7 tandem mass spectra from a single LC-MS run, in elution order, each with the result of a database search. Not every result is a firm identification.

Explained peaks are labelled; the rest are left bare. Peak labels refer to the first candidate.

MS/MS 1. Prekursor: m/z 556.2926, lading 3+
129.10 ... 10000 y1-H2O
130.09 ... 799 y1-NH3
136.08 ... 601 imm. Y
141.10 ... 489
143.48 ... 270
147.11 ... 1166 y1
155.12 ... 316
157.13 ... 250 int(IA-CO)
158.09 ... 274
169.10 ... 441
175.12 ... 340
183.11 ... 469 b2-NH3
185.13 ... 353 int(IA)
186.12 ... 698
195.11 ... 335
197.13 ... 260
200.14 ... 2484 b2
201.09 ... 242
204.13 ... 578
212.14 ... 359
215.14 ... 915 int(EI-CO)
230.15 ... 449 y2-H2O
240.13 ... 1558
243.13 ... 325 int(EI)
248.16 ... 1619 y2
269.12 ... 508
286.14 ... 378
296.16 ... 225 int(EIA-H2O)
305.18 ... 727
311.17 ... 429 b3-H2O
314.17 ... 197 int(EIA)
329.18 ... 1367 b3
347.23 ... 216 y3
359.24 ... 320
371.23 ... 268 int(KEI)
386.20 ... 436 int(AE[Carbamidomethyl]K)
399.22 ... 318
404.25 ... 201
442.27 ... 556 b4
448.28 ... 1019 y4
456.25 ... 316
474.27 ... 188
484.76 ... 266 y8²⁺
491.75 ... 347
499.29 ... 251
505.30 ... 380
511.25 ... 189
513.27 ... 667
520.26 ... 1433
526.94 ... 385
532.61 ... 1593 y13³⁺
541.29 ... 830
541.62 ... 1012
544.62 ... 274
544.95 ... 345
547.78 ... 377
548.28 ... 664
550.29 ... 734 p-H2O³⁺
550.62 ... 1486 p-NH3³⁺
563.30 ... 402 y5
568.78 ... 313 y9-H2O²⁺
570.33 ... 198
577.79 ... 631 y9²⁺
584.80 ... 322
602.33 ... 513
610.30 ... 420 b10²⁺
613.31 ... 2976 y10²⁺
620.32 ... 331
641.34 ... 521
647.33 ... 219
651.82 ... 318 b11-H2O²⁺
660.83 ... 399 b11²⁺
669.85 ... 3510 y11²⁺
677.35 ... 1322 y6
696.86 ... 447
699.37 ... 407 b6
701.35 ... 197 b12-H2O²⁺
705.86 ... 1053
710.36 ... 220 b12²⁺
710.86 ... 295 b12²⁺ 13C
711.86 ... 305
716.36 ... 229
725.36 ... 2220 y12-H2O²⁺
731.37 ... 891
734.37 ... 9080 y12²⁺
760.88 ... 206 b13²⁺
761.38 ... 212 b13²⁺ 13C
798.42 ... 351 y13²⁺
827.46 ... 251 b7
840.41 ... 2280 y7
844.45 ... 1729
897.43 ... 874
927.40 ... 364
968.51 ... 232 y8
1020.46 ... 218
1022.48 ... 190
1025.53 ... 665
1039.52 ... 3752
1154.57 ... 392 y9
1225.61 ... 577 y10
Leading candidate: AKEIAE[Carbamidomethyl]KYNDTVTK
Match probability: 70%
Not ruled out: AKEIAEK[Carbamidomethyl]YNDTVTK (confidence 15%)
Neutral mass: 1665.856 Da

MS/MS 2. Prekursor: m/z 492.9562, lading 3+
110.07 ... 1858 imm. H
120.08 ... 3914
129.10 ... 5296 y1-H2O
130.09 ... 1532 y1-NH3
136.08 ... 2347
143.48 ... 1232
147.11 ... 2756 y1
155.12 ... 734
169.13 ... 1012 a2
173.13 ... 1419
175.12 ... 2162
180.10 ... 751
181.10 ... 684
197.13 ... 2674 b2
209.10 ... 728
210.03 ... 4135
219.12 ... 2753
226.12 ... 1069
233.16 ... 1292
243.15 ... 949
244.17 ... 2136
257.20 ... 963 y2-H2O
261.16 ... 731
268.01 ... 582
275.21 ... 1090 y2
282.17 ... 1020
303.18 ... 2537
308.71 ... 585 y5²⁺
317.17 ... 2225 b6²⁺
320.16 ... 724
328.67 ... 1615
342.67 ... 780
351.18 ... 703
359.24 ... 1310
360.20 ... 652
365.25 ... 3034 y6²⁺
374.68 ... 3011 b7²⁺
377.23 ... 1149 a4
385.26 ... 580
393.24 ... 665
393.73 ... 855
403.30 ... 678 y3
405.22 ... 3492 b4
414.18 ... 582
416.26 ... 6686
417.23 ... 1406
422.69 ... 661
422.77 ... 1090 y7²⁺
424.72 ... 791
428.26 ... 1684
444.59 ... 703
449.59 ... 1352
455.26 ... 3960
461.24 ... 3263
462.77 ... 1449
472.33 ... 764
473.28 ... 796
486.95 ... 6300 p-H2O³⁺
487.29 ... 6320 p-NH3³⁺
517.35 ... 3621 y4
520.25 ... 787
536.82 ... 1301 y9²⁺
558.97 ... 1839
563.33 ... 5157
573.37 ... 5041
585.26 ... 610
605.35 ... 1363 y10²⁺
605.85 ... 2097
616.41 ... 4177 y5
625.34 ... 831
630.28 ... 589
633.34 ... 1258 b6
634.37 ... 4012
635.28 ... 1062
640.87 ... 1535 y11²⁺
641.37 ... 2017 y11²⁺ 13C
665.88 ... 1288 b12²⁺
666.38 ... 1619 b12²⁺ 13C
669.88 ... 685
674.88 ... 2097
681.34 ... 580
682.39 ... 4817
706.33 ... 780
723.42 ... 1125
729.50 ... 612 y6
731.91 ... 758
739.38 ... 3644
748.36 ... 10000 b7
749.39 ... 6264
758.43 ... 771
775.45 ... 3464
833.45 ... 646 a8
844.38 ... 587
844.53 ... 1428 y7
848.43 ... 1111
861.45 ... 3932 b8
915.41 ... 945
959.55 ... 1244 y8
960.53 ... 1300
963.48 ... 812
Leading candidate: [Delta:H(2)C(2)]-IGAHIDDIVNKKK
Match probability: 25%
Neutral mass: 1475.847 Da

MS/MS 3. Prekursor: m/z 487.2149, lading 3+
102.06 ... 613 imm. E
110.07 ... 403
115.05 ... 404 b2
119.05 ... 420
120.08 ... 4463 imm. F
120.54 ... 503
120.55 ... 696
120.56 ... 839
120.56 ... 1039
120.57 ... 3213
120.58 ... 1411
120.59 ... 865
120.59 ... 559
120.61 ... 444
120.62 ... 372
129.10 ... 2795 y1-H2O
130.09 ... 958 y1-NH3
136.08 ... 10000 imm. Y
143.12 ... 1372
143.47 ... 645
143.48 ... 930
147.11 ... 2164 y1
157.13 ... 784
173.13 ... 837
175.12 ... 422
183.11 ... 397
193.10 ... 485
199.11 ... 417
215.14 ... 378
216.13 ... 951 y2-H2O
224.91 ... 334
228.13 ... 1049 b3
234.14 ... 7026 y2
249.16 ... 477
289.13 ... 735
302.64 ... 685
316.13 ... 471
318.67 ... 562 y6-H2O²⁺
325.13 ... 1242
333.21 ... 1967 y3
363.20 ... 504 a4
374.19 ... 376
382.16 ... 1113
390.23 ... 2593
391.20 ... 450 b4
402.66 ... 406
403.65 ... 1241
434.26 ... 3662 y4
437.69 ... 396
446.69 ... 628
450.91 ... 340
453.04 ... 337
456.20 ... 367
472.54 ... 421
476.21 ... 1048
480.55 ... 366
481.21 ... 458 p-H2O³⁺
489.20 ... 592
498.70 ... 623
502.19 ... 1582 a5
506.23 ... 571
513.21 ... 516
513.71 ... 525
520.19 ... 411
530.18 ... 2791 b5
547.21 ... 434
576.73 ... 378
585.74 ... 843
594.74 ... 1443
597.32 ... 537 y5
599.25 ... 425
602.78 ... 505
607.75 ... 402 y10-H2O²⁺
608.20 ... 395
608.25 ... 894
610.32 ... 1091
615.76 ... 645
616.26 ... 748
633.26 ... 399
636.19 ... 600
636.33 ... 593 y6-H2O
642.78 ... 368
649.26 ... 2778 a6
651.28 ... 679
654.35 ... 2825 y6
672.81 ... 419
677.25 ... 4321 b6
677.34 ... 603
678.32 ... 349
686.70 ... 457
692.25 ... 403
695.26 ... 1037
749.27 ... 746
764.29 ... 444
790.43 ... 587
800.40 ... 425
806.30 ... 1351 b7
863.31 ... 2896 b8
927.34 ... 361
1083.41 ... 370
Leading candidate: GGLYDFEGYTVSK and an aluminium ion in place of three protons (+23.958 Da), position not fixed by the fragments
Match probability: 90%
Neutral mass: 1458.623 Da

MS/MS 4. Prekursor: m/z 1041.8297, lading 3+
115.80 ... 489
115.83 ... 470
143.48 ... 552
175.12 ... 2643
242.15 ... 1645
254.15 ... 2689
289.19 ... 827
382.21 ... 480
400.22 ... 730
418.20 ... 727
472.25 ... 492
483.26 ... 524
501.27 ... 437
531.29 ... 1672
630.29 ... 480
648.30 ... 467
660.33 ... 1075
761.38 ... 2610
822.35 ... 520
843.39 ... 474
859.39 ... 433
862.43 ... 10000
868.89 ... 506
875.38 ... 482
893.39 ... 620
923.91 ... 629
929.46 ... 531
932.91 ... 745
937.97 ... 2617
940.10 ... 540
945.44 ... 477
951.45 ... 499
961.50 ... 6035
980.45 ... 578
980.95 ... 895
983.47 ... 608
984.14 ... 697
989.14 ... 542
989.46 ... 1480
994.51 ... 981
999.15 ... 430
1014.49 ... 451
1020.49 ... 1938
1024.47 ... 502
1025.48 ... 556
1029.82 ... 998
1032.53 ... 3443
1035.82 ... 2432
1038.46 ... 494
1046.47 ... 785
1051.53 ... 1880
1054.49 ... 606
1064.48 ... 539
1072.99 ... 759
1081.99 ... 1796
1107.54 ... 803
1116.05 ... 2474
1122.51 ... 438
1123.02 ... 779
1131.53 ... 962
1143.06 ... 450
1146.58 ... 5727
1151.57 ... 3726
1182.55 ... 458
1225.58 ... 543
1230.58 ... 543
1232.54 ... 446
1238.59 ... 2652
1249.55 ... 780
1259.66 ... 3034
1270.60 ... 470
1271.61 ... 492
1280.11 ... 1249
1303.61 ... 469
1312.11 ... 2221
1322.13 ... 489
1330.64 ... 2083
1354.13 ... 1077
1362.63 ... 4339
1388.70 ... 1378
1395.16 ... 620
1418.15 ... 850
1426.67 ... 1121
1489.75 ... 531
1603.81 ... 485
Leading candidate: no confident match
Neutral mass: 3122.467 Da

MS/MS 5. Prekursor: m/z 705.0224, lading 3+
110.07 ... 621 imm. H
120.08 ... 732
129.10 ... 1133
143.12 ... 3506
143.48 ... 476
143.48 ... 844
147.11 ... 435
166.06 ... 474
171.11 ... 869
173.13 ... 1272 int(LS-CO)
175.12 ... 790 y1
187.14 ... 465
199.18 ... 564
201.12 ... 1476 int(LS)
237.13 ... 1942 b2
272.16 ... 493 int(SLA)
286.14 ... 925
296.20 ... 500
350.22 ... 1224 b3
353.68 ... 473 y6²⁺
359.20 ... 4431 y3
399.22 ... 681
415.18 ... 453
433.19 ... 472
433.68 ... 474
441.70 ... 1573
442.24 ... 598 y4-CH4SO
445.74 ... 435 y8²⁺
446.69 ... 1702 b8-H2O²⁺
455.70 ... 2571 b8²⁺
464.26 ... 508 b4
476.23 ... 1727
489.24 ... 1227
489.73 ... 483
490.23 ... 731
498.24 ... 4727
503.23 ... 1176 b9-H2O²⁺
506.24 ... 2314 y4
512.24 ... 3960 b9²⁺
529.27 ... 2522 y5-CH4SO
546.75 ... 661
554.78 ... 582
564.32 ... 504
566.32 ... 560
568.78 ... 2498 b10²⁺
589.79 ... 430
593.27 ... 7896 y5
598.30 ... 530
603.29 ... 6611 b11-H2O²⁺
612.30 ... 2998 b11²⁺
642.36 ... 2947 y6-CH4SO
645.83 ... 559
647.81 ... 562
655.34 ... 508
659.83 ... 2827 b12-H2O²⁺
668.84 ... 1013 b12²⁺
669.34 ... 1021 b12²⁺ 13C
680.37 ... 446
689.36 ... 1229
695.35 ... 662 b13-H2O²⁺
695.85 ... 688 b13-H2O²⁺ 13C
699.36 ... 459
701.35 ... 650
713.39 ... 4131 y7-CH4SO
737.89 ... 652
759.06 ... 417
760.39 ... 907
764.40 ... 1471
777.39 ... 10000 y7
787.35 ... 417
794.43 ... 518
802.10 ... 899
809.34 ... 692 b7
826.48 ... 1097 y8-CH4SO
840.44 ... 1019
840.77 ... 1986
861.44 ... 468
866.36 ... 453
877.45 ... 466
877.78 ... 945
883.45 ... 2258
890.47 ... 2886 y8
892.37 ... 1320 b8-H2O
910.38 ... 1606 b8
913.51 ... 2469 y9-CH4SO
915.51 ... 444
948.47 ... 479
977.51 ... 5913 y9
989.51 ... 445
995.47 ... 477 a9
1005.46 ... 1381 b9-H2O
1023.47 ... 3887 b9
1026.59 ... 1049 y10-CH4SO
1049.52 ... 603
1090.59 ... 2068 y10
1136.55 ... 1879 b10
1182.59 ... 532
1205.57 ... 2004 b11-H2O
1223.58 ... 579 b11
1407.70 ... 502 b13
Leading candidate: VHINGC[Trioxidation]HTLLSLALSM[Oxidation]PSR
Match probability: 85%
Neutral mass: 2112.045 Da
Order not shown by the fragments: V1-H2, G5-H7, P17-S18

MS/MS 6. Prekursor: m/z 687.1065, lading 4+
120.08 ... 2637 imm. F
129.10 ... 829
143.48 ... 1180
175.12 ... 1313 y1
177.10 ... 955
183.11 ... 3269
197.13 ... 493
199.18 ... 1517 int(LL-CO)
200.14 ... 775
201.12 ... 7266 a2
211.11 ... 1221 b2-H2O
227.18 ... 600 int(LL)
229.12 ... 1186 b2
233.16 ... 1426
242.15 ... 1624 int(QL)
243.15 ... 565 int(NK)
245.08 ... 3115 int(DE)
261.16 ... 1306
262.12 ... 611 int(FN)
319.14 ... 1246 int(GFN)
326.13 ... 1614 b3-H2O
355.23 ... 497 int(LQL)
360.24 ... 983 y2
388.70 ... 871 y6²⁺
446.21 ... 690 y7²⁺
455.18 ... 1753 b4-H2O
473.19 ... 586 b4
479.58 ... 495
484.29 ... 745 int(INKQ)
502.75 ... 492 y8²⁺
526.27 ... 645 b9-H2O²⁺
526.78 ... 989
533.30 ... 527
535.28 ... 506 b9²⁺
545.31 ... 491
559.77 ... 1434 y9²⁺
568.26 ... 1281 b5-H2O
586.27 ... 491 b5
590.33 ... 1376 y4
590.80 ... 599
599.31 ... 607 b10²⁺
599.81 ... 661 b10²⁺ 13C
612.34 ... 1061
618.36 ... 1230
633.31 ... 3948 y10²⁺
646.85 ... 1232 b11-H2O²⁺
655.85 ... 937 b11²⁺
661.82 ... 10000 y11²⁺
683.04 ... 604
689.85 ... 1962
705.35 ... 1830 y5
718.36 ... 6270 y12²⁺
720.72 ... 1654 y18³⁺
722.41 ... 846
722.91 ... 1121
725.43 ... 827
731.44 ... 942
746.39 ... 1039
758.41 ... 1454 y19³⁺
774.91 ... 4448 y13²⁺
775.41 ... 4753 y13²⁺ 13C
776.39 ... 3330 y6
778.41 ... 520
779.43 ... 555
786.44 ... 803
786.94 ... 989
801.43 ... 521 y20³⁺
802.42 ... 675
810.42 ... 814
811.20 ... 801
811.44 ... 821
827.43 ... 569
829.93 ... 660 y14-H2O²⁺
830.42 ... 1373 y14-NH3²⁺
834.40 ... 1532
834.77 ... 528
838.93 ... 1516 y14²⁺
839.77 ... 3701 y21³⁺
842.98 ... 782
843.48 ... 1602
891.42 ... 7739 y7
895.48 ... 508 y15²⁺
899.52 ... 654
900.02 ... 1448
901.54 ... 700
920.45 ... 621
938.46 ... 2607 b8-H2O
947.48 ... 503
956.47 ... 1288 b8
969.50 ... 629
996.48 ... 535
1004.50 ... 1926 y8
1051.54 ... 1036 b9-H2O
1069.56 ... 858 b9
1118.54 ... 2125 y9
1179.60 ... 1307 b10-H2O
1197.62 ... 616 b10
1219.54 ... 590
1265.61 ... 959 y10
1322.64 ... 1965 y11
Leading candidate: EVDEINKQLQLLGFNIDADTEK[Carbamidomethyl]R
Match probability: 70%
Neutral mass: 2744.397 Da

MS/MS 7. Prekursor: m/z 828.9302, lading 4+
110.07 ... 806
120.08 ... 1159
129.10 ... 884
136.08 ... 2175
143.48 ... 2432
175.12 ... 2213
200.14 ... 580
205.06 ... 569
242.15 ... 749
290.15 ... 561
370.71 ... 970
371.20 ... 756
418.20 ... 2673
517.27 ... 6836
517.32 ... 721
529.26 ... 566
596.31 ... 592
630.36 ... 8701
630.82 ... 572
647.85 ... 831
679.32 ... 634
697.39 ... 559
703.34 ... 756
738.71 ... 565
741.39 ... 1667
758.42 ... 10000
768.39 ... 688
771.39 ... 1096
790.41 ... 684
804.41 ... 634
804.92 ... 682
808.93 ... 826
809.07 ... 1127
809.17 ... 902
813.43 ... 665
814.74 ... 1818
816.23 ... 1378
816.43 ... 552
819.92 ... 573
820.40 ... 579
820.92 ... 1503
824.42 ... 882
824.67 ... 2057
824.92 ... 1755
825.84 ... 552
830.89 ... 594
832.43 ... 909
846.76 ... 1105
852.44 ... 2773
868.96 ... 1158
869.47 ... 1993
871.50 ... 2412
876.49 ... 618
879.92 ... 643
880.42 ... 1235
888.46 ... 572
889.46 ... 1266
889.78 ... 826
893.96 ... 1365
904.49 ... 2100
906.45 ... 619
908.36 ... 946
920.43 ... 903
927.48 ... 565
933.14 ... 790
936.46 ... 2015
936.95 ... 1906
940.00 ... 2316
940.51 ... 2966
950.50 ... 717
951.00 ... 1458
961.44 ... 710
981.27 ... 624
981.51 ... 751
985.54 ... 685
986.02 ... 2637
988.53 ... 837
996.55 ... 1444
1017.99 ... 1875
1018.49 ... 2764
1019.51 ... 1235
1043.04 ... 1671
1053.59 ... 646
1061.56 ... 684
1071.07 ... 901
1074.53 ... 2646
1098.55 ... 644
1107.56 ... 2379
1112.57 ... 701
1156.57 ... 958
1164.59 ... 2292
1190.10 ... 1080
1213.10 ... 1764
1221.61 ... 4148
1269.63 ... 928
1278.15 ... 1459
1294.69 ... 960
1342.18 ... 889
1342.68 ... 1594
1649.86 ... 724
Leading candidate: no reliable match
Neutral mass: 3311.692 Da

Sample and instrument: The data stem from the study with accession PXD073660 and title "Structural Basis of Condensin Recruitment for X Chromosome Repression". The sample was prepared from Caenorhabditis elegans. The study asks how the C. elegans dosage compensation condensin IDC is recruited to the X chromosomes and identifies SDC-3 as an adaptor binding the DPY-27 elbow. Purified recombinant condensin IDC subcomplexes and SDC-3 fragments were cross-linked with BS3 and analysed by cross-linking mass spectrometry to support cryo-EM structural modelling. The sample: treatment: BS3 cross-linking; dose: 0.5 mM BS3; extract: in-gel trypsin digest of cross-linked bands. enzyme=trypsin. Instrument | Orbitrap Ascend.